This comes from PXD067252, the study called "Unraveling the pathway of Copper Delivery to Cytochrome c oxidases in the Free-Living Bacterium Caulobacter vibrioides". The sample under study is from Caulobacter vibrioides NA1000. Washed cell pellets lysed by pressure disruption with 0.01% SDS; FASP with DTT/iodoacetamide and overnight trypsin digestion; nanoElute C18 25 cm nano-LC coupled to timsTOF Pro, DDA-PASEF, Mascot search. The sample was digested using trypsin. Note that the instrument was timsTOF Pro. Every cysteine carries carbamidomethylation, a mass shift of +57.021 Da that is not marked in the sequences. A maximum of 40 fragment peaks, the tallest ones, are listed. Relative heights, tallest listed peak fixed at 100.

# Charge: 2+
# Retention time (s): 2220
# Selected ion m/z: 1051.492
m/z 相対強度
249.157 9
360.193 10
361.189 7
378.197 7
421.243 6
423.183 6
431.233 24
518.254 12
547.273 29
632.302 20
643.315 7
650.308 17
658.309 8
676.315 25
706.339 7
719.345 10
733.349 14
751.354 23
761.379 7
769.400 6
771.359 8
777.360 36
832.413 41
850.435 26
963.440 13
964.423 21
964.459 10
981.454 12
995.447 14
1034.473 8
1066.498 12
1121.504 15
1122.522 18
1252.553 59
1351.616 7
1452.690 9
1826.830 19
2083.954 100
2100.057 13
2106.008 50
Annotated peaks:
m/z 547.273: y5
m/z 676.315: y6
m/z 777.360: y7
m/z 963.440: y8
m/z 1121.504: y10
m/z 1252.553: y11
m/z 1351.616: y12
m/z 1452.690: y13
m/z 378.197: b3
m/z 650.308: b6
m/z 751.354: b7
m/z 850.435: b8
m/z 981.454: b9
m/z 658.309: y6-H2O
m/z 360.193: b3-H2O
m/z 431.233: b4-H2O
m/z 518.254: b5-H2O
m/z 632.302: b6-H2O
m/z 733.349: b7-H2O
m/z 832.413: b8-H2O
m/z 964.459: b9-NH3
m/z 1122.522: b11-NH3
m/z 249.157: a2
m/z 423.183: int YTAS
Match: IYTASNTVMASWTEN[Deamidated]GEVK
Estimated probability: 85%
Chemical formula: C91H140N22O33S
Calculated monoisotopic mass: 2100.9674 Da
Share of listed intensity explained: 60%
Bonds covered: 9 of 18
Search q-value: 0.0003
Source protein: DUF4198 domain-containing protein (CCNA_03157, A0A0H3CE32)
Residues: 107-125
Neutral mass: 2100.969 Da
Order taken from the database: I1-T3, A4-N6, A10-S11, N15-K19